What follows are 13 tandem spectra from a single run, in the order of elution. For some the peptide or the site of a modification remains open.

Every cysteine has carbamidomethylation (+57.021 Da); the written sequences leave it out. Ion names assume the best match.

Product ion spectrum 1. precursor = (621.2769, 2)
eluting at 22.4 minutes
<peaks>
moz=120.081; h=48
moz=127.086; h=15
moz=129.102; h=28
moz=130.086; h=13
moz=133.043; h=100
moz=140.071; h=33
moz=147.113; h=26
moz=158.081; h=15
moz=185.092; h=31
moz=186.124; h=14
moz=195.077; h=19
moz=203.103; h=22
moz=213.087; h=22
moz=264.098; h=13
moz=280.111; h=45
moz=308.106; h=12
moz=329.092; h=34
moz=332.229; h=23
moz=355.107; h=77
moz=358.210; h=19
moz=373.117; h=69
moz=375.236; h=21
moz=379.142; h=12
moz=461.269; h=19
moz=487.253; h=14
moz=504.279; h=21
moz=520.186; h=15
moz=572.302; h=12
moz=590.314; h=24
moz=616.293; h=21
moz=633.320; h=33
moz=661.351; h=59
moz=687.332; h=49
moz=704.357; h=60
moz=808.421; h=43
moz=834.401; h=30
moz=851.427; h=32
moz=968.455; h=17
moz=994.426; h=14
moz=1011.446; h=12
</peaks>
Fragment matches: 120.081 -> imm(F), 129.102 -> y1-H2O, 130.086 -> y1-NH3, 133.043 -> imm(C(cam)), 147.113 -> y1, 203.103 -> a2, 213.087 -> b2-H2O, 280.111 -> CF-CO internal, 308.106 -> CF internal, 358.210 -> y3-NH3, 373.117 -> b3-H2O, 375.236 -> y3, 379.142 -> CFA internal, 487.253 -> y4-NH3, 504.279 -> y4, 520.186 -> b4-H2O, 616.293 -> y5-NH3, 633.320 -> y5, 687.332 -> y6-NH3, 704.357 -> y6, 834.401 -> y7-NH3, 851.427 -> y7, 994.426 -> y8-NH3
Shortlist:
  ETCFAEEGK[Carbamyl]K [85%]

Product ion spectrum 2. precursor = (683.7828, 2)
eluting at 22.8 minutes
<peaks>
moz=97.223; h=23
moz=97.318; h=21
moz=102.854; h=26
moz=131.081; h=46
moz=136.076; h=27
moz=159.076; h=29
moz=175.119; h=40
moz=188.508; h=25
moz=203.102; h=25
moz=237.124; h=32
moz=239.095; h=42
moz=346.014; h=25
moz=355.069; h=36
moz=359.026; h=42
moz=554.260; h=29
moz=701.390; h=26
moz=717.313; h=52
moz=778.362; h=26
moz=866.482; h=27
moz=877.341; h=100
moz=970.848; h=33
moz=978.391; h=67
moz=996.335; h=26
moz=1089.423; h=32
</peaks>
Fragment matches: 131.081 -> a2, 136.076 -> imm(Y), 159.076 -> b2, 175.119 -> y1, 554.260 -> y4, 717.313 -> y5, 877.341 -> y6, 978.391 -> y7, 1089.423 -> y8-H2O
Shortlist:
  SATETCYTYDR [99%]

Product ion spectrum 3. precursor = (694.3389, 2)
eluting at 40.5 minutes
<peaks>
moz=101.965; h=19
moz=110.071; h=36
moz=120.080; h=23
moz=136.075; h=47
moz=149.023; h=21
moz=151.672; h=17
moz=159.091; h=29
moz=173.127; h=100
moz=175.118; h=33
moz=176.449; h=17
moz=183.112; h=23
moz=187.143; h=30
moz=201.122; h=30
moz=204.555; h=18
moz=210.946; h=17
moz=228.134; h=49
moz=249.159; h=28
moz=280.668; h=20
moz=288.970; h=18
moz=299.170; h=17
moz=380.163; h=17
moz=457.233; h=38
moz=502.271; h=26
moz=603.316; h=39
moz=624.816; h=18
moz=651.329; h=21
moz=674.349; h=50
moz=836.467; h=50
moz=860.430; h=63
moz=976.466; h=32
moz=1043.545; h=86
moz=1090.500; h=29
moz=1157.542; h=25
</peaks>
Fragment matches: 159.091 -> imm(W), 175.118 -> y1, 228.134 -> b2, 299.170 -> b3, 502.271 -> y5, 603.316 -> y6, 674.349 -> y7, 860.430 -> y8
Shortlist:
  LNANDWATNGVGR [99%]

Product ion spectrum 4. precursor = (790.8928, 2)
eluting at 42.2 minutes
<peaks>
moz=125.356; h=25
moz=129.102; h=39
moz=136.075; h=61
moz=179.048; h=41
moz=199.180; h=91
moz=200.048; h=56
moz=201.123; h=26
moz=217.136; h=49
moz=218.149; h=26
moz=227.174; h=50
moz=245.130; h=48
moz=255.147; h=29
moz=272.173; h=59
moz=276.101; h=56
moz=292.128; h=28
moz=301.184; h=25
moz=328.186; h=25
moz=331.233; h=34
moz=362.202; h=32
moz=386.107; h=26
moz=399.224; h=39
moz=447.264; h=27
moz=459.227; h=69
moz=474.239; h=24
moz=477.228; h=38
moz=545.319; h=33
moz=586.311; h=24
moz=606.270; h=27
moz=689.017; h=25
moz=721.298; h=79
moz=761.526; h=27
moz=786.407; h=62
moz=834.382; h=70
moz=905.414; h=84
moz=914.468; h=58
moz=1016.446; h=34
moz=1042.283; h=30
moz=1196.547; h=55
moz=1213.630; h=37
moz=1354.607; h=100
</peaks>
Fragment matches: 129.102 -> y1-H2O, 136.075 -> imm(Y), 199.180 -> a2, 227.174 -> b2, 292.128 -> YQ internal, 362.202 -> y3, 477.228 -> y4, 606.270 -> y5, 721.298 -> y6, 834.382 -> y7, 905.414 -> y8, 1016.446 -> y9-NH3, 1196.547 -> y10, 1354.607 -> y12
Shortlist:
  ILGTYQAIDEDTNK [99%]

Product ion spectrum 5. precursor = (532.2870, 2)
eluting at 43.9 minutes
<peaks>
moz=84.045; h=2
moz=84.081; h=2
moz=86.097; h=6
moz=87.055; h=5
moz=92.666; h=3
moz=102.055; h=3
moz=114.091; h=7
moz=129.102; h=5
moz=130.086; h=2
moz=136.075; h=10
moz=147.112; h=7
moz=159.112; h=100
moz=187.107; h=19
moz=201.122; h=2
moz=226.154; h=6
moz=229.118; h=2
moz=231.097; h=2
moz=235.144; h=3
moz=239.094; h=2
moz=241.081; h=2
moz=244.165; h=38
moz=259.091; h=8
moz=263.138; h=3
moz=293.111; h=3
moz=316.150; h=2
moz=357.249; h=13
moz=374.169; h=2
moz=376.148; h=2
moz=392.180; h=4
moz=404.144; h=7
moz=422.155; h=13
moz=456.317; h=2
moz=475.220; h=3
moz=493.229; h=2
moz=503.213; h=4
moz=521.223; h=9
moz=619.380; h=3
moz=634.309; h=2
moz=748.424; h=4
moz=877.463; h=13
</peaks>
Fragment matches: 84.045 -> imm(E-H2O), 84.081 -> imm(K-NH3), 86.097 -> imm(L/I), 102.055 -> imm(E), 129.102 -> y1-H2O, 130.086 -> y1-NH3, 136.075 -> imm(Y), 147.112 -> y1, 159.112 -> a2, 187.107 -> b2, 201.122 -> VE-CO internal, 226.154 -> y2-H2O, 229.118 -> VE internal, 231.097 -> EE-CO internal, 235.144 -> YV-CO internal, 241.081 -> EE-H2O internal, 244.165 -> y2, 259.091 -> EE internal, 263.138 -> YV internal, 293.111 -> EY internal, 316.150 -> b3, 357.249 -> y3, 374.169 -> EYV-H2O internal, 392.180 -> EYV internal, 404.144 -> EEY-H2O internal, 422.155 -> EEY internal, 456.317 -> y4, 521.223 -> VEEY internal, 619.380 -> y5, 748.424 -> y6, 877.463 -> y7
Shortlist:
  SVEEYVLPK [99%]

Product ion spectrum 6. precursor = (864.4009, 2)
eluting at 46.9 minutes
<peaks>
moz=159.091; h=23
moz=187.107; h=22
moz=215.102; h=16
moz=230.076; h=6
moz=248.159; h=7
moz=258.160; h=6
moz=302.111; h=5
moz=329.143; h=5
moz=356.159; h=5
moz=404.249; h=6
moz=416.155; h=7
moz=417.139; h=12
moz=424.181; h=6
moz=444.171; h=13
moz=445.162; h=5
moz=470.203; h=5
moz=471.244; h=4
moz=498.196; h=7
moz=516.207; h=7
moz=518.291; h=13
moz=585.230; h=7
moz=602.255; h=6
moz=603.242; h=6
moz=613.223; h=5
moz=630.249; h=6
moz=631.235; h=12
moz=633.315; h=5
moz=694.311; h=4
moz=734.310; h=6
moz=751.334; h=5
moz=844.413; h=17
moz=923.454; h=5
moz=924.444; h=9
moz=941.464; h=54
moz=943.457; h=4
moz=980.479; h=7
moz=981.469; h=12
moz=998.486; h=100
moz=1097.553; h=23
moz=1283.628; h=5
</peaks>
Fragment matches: 159.091 -> imm(W), 187.107 -> a2, 215.102 -> b2, 230.076 -> ND internal, 248.159 -> y2, 302.111 -> DW internal, 329.143 -> b3, 404.249 -> y4, 416.155 -> NDW internal, 424.181 -> PPND internal, 444.171 -> b4, 518.291 -> y5, 602.255 -> a5, 613.223 -> b5-NH3, 630.249 -> b5, 633.315 -> y6, 844.413 -> y8, 923.454 -> y9-H2O, 924.444 -> y9-NH3, 941.464 -> y9, 980.479 -> y10-H2O, 998.486 -> y10, 1097.553 -> y11, 1283.628 -> y12
Shortlist:
  DVNDWVGPPNDNGVTK selected as M+1 [85%]

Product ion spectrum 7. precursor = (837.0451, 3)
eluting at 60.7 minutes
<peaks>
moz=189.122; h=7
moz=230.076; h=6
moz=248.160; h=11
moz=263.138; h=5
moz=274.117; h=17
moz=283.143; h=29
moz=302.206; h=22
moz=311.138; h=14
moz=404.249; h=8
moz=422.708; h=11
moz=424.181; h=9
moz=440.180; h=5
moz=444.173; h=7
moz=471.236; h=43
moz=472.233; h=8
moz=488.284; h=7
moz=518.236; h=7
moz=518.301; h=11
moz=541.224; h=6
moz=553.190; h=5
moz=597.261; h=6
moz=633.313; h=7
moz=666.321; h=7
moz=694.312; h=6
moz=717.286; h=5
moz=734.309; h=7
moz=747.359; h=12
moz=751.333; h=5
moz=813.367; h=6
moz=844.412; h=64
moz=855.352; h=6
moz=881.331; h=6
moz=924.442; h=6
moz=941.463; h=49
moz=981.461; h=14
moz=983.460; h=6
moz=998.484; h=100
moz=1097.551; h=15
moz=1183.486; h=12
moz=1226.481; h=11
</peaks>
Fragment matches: 230.076 -> ND internal, 248.160 -> y2, 283.143 -> a2, 311.138 -> b2, 404.249 -> y4, 422.708 -> y8(2+), 424.181 -> PPND internal, 444.173 -> DVND internal, 471.236 -> y9(2+), 597.261 -> PNDNGV internal, 633.313 -> y6, 747.359 -> y7, 844.412 -> y8, 881.331 -> b7-NH3, 924.442 -> y9-NH3, 941.463 -> y9, 981.461 -> y10-NH3, 998.484 -> y10, 1097.551 -> y11, 1226.481 -> b10
Shortlist:
  YFE[Carboxy]NGKDVNDWVGPPNDNGVTK [30%]

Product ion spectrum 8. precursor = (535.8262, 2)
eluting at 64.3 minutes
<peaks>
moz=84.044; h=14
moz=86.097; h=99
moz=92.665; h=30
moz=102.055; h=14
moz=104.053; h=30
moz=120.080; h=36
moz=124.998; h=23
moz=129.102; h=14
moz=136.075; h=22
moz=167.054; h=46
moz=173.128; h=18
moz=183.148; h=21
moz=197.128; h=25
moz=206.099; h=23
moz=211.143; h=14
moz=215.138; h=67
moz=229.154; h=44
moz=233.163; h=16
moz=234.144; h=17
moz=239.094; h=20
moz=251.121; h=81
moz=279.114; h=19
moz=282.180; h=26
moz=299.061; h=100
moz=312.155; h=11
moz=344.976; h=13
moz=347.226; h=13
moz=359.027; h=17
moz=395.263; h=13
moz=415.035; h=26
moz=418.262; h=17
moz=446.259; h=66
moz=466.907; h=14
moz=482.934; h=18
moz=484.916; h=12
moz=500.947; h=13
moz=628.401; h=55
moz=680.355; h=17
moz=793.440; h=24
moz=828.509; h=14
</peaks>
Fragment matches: 84.044 -> imm(E-H2O), 86.097 -> imm(L/I), 102.055 -> a1, 129.102 -> y1-H2O, 215.138 -> a2, 234.144 -> y2, 282.180 -> PIA internal, 312.155 -> b3-H2O, 347.226 -> y3, 395.263 -> LPIA internal, 418.262 -> y4, 628.401 -> y6, 828.509 -> y8
Shortlist:
  EISLPIALSK [90%]

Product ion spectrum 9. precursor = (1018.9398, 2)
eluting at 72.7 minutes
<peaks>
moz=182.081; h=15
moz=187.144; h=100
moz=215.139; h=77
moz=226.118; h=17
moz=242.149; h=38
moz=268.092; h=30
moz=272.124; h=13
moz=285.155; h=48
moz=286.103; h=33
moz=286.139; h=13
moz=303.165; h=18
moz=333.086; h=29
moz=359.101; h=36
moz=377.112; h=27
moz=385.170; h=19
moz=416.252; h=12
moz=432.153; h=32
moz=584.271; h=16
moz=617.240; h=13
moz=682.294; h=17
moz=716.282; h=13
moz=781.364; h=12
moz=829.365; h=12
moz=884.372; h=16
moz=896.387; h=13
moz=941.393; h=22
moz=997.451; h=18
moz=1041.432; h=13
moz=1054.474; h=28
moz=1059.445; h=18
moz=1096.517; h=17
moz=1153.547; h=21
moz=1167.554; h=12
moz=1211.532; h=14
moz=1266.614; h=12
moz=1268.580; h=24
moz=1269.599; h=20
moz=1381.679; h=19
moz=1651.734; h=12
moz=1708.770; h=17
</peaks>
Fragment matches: 285.155 -> y3-H2O, 286.139 -> y3-NH3, 303.165 -> y3, 359.101 -> b3-H2O, 377.112 -> b3, 416.252 -> y4, 1041.432 -> b11-H2O, 1059.445 -> b11
Shortlist:
  DTCVGDSGGPLMCDGVLQGV [60%]

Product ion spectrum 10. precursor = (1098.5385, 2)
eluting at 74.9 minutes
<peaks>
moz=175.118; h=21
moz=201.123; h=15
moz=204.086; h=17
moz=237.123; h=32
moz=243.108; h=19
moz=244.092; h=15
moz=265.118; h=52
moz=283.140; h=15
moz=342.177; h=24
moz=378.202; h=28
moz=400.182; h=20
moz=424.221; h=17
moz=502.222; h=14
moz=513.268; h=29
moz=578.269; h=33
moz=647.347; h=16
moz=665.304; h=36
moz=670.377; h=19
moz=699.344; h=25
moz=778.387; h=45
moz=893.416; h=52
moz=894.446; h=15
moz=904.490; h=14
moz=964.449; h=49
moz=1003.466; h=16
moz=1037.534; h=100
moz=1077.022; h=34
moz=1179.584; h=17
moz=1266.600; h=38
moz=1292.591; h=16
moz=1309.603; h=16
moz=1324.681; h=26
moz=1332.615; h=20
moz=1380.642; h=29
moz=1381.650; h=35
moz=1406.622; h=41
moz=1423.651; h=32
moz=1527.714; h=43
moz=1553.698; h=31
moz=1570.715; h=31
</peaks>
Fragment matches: 175.118 -> y1, 400.182 -> GVQD internal, 513.268 -> b5, 578.269 -> y6, 665.304 -> y7, 778.387 -> y8, 893.416 -> y9, 964.449 -> y10, 1292.591 -> y13-NH3, 1309.603 -> y13, 1406.622 -> y14-NH3, 1423.651 -> y14, 1553.698 -> y15-NH3, 1570.715 -> y15
Shortlist:
  LGVQDLFNSSK[Carbamyl]ADLSGMSGAR [55%]

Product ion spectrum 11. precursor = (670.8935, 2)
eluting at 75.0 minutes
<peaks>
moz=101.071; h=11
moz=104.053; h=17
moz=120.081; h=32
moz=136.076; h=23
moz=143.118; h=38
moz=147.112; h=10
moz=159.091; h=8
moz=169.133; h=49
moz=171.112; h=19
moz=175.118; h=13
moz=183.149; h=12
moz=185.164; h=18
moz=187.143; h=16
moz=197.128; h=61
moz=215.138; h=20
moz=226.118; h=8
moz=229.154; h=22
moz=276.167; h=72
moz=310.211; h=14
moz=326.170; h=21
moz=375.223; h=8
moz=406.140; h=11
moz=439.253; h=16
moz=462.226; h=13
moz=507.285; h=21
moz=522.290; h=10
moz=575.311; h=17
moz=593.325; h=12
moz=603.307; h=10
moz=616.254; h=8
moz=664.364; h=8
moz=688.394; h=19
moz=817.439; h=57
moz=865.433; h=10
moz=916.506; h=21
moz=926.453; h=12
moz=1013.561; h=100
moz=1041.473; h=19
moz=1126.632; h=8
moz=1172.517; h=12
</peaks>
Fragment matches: 175.118 -> y1, 187.143 -> a2, 197.128 -> b2-H2O, 215.138 -> b2, 276.167 -> y2, 310.211 -> b3-H2O, 326.170 -> PVE internal, 439.253 -> LPVE internal, 462.226 -> y4, 507.285 -> y9(2+), 575.311 -> y5, 688.394 -> y6, 817.439 -> y7, 916.506 -> y8, 1013.561 -> y9, 1126.632 -> y10
Shortlist:
  LTLPVELLADTR [99%]

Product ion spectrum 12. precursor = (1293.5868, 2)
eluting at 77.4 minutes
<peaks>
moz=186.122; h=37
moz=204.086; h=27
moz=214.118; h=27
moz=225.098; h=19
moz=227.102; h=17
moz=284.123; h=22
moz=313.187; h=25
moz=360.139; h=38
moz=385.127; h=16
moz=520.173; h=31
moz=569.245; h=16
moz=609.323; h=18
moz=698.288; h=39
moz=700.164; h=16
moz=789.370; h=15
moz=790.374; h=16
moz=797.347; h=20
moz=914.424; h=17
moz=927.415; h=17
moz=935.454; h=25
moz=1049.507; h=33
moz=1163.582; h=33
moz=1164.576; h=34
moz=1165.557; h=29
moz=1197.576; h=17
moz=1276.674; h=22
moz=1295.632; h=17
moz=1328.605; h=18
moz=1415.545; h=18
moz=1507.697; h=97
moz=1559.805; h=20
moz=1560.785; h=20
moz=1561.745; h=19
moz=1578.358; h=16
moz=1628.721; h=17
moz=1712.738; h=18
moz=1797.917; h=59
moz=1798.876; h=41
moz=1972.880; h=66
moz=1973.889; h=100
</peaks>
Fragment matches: 186.122 -> a2, 214.118 -> b2, 313.187 -> b3, 935.454 -> y9, 1328.605 -> y12, 1628.721 -> y14, 1712.738 -> y15-NH3, 1973.889 -> y17
Shortlist:
  NVVDGQPFTNWYDN[Deamidated]GSNQVAFGR [25%]
  NVVDGQPFTNWYDNGSN[Deamidated]QVAFGR [5%]

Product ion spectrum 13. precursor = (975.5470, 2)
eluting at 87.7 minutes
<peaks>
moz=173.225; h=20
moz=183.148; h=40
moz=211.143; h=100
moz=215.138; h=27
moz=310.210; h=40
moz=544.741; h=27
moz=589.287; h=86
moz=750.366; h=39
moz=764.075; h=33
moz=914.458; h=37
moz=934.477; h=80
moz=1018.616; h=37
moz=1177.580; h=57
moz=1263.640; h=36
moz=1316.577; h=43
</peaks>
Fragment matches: 183.148 -> a2, 211.143 -> b2, 310.210 -> b3, 1018.616 -> y9
Shortlist:
  LPVEEAYKRGLVGIEFK selected as M+2 [40%]

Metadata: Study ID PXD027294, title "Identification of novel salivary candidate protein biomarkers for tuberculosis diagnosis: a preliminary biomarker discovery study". The sample was sourced from Homo sapiens. Saliva from people presenting with symptoms suggestive of tuberculosis was profiled by label-free shotgun proteomics to find candidate diagnostic protein biomarkers. Eleven confirmed TB cases were age-matched with eleven patients with other respiratory diseases, and pooled TB and non-TB samples were also run. Recorded for this sample: material: saliva. Protease for the digest: trypsin. Measured on Q Exactive (HCD).